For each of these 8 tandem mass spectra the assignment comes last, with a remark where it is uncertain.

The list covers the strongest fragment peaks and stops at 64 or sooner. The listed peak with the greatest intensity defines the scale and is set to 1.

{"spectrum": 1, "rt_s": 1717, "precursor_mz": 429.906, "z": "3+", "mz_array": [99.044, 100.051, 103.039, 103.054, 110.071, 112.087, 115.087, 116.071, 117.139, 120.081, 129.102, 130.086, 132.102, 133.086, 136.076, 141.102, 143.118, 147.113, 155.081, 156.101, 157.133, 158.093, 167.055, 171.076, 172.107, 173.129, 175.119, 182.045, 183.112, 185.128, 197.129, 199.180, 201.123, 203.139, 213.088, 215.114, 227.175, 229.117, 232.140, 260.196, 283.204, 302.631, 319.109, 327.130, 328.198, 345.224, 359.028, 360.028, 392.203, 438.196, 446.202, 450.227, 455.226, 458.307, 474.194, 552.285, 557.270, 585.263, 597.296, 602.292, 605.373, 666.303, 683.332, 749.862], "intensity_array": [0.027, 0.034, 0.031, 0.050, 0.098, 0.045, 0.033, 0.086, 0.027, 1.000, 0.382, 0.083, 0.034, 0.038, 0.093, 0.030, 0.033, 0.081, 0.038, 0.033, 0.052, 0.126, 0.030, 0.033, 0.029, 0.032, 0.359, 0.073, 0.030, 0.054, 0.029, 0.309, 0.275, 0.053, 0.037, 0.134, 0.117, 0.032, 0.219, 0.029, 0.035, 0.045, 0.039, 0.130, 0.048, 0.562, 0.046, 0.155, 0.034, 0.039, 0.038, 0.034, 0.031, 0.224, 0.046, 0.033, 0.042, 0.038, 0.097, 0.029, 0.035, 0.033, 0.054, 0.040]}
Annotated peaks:
mz,ion
112.09,immonium R-NH3
120.08,immonium F
158.09,y1-NH3
175.12,y1
199.18,LI-CO internal
201.12,a2
213.09,PD internal
215.11,y2-NH3
227.18,LI internal
229.12,b2
232.14,y2
327.13,PDN internal
328.20,y3-NH3
345.22,y3
455.23,KPDN internal
458.31,y4
474.19,PDNF internal
605.37,y5
666.30,b6-NH3
683.33,b6
Call: DIKPDNFLIGR
Chance of being right: 90%
Alternative assignments: n/a
Share of listed intensity explained: 61%
Precursor neutral mass: 1286.696 Da

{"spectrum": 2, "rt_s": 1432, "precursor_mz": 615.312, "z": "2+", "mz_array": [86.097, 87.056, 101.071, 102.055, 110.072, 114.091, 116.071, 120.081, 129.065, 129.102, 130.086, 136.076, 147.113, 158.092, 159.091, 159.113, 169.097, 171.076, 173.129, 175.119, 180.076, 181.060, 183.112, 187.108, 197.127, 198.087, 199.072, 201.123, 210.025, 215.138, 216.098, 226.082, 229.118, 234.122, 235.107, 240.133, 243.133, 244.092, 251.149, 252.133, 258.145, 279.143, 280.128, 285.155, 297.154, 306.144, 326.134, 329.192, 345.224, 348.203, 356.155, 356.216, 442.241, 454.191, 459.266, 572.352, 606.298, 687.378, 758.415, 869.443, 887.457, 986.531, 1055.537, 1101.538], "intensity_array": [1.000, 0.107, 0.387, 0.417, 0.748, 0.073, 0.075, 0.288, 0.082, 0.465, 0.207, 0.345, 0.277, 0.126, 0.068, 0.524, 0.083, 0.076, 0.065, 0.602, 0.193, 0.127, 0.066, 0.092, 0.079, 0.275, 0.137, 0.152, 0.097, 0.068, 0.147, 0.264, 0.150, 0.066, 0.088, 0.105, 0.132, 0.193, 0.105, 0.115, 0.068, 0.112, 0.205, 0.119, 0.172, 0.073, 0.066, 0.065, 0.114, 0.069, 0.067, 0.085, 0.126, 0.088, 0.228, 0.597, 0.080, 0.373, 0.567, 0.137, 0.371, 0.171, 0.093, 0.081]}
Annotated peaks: nothing assigned
Call: not identified
Precursor neutral mass: 1228.609 Da

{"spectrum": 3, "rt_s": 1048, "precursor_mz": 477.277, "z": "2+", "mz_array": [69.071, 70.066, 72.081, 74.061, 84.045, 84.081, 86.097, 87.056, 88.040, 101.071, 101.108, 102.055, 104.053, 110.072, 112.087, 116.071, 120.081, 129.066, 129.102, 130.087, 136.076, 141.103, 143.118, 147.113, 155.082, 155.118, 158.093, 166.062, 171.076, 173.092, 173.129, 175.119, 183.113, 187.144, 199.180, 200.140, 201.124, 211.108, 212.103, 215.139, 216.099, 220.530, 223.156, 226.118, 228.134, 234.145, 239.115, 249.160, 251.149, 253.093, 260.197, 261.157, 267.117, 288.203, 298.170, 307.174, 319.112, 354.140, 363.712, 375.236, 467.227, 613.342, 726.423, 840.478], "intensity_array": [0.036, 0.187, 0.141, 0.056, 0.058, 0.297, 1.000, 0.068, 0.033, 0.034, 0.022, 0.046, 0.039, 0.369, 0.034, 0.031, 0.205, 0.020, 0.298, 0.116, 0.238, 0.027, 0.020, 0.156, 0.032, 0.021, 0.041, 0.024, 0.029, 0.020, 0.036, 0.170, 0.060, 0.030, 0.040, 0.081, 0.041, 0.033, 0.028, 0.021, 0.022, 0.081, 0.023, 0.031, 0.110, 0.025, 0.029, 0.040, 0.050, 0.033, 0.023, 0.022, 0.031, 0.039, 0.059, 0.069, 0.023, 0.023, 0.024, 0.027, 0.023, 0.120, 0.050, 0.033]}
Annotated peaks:
mz,ion
74.06,immonium T
86.10,immonium L/I
87.06,immonium N
110.07,immonium H
112.09,immonium R-NH3
158.09,y1-NH3
173.13,SI-CO internal
175.12,y1
183.11,SI-H2O internal
200.14,a2
201.12,SI internal
211.11,b2-NH3
223.16,IH-CO internal
228.13,b2
239.12,HT internal
251.15,IH internal
288.20,y2
298.17,y5-H2O^2
307.17,y5^2
375.24,y3
613.34,y5
726.42,y6
Call: INIHTSIR
Chance of being right: 80%
Alternative assignments: n/a
Precursor neutral mass: 952.539 Da

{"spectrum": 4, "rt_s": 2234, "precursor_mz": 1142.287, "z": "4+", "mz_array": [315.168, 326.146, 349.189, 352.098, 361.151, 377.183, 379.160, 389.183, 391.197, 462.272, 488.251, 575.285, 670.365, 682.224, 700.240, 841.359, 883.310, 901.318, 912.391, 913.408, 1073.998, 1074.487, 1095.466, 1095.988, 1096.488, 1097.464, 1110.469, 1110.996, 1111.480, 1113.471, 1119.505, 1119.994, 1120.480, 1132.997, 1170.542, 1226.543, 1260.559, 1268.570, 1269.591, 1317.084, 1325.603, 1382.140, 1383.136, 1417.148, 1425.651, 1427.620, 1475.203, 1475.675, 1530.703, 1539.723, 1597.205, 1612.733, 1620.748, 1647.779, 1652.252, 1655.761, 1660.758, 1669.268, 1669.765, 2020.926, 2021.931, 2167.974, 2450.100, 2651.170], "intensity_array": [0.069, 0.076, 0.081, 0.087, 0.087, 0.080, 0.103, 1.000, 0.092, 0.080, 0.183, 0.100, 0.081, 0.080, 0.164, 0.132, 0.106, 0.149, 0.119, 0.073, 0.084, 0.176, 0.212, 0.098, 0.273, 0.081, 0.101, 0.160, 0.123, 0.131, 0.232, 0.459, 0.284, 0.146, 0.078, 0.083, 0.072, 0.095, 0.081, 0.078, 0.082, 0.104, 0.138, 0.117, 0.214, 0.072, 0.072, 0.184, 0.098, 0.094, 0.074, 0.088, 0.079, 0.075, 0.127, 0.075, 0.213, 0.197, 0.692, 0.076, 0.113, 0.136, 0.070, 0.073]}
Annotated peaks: nothing assigned
Call: unidentified
Precursor neutral mass: 4565.119 Da

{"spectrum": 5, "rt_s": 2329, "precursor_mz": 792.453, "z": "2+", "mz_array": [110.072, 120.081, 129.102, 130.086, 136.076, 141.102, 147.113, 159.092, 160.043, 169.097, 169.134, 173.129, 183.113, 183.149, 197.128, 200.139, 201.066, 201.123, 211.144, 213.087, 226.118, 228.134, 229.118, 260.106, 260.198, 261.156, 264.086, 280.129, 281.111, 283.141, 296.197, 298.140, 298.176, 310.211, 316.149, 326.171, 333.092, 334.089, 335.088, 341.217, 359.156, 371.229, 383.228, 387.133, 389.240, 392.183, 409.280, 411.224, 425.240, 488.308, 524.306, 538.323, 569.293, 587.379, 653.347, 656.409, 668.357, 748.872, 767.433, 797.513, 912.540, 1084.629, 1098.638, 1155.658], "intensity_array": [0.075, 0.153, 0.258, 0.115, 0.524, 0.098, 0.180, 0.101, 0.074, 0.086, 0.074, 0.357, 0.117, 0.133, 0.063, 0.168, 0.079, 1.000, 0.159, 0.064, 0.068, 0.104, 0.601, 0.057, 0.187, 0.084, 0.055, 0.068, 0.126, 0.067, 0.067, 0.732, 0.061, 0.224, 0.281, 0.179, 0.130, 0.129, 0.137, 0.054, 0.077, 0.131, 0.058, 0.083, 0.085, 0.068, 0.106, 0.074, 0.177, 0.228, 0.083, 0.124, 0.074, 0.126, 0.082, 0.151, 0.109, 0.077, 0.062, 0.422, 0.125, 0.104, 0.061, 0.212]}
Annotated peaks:
mz,ion
129.10,y1-H2O
130.09,y1-NH3
147.11,y1
183.15,PI-CO internal
201.12,a2
211.14,PI internal
213.09,DP internal
229.12,b2
260.20,y2
298.14,b3-H2O
310.21,PIV internal
316.15,b3
326.17,DPI internal
359.16,GSVD internal
371.23,y3-H2O
389.24,y3
409.28,PIVV internal
411.22,b4-H2O
425.24,VDPI internal
488.31,y4
538.32,PIVVE internal
587.38,y5
797.51,y7
912.54,y8
1098.64,y10
1155.66,y11
Call: DLSIGSVDPIVVELK
Chance of being right: 99%
Alternative assignments: n/a
Share of listed intensity explained: 60%
Precursor neutral mass: 1582.891 Da

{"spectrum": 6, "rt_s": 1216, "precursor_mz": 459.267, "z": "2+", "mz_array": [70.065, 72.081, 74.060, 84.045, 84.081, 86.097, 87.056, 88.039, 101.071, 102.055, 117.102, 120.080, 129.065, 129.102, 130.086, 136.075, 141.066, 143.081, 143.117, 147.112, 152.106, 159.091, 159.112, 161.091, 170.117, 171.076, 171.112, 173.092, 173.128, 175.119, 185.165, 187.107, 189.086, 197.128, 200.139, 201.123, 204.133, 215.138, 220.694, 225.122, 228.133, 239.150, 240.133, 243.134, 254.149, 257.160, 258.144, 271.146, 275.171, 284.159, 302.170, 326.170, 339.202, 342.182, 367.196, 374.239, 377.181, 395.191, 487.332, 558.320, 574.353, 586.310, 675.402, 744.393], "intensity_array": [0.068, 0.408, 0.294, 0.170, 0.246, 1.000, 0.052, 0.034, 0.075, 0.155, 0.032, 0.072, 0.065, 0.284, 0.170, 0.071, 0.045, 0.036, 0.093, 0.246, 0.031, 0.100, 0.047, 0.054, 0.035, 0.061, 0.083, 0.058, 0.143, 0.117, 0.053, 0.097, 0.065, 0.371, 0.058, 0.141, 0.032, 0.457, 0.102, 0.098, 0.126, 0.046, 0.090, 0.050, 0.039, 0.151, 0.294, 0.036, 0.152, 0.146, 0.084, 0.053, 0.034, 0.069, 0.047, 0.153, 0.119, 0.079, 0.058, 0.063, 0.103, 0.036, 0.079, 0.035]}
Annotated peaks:
mz,ion
72.08,immonium V
74.06,immonium T
84.05,immonium E-H2O
84.08,immonium K-NH3
86.10,immonium L/I
101.07,immonium Q
102.06,a1
129.10,y1-H2O
130.09,y1-NH3
147.11,y1
161.09,TS-CO internal
171.08,TS-H2O internal
173.13,SL-CO internal
189.09,TS internal
200.14,VQ-CO internal
201.12,SL internal
215.14,a2
225.12,b2-H2O
228.13,VQ internal
243.13,b2
257.16,y2-H2O
258.14,y2-NH3
275.17,y2
284.16,LTS-H2O internal
302.17,LTS internal
326.17,b3-H2O
374.24,y3
574.35,y5
675.40,y6
Call: ELTSLVQK
Chance of being right: 90%
Alternative assignments: n/a
Share of listed intensity explained: 69%
Precursor neutral mass: 916.519 Da

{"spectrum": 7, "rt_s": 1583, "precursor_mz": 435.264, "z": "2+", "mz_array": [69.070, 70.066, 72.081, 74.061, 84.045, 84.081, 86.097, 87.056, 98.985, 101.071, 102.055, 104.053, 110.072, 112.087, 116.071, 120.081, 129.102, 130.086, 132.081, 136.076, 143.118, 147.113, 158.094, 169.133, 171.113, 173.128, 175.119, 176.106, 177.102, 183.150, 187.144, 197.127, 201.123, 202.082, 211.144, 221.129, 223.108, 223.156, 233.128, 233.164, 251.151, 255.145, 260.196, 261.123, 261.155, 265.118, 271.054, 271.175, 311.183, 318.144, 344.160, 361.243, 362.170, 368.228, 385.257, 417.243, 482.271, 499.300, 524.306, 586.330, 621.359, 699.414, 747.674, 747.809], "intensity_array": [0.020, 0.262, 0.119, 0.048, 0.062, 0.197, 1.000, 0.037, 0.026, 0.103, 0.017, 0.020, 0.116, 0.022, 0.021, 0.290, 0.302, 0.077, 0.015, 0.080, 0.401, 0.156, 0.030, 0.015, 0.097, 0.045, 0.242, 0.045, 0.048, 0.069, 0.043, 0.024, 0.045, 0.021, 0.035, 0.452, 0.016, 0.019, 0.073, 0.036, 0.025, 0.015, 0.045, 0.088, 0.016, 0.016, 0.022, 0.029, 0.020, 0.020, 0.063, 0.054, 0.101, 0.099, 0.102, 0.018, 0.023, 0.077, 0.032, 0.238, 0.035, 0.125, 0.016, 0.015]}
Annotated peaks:
mz,ion
70.07,immonium P
86.10,immonium L/I
87.06,immonium N
112.09,immonium R-NH3
143.12,a2
158.09,y1-NH3
171.11,b2
173.13,LS-CO internal
175.12,y1
183.15,PL-CO internal
201.12,LS internal
202.08,SN internal
211.14,PL internal
271.18,y2-NH3
368.23,y3-NH3
385.26,y3
482.27,y4-NH3
499.30,y4
586.33,y5
699.41,y6
Call: GLLSNPLR
Chance of being right: 85%
Alternative assignments: n/a
Share of listed intensity explained: 50%
Precursor neutral mass: 868.513 Da

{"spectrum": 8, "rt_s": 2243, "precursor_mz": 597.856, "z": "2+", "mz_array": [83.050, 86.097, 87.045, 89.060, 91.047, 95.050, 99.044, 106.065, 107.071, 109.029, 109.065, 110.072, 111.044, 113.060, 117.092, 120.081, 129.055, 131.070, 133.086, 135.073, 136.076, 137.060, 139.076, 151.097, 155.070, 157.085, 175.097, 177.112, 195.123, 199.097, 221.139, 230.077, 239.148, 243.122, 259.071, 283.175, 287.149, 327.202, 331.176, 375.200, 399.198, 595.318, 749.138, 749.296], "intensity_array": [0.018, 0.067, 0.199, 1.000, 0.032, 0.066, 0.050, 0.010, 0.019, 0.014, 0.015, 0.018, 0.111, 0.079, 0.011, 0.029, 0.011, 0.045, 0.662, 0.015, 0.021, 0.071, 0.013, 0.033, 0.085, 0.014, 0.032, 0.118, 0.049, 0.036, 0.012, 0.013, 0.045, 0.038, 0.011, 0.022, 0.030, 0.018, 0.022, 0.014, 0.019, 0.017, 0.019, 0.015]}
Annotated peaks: nothing assigned
Call: unidentified
Precursor neutral mass: 1193.697 Da

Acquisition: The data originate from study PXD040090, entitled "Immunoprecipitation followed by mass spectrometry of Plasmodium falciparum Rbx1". The origin of the sample is Plasmodium falciparum 3D7. Recorded for this sample: genotype: episomal PfRbx1-myc expression; treatment: Myc-Trap immunoprecipitation; extract: anti-Myc immunoprecipitate eluate. Digestion: trypsin. Acquisition details: instrument Q Exactive HF, fragmentation HCD.